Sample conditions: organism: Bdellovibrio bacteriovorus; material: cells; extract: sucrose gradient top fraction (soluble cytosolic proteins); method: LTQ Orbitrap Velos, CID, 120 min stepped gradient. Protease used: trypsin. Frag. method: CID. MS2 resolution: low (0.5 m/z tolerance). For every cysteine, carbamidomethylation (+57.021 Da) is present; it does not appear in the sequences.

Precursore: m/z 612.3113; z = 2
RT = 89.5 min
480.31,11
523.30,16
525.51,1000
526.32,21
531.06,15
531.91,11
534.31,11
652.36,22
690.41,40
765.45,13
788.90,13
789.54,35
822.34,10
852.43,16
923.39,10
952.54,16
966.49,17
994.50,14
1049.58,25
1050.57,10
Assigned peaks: {"690.41": "y(6)", "789.54": "y(7)", "525.51": "y(9)²⁺", "534.31": "b(5)"}
Top hit: SSPYVDLDVTK [fairly high, 90%]
Monoisotopic mass: 1222.6081 Da | Precursor mass error: -0.1 ppm | Share of listed intensity explained: 82% | Cleavages seen: 3 of 10 | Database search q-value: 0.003 | Protein match: Type II secretion system protein J (B9G79_10925, A0A1Z3N997) | Position in protein: 182-192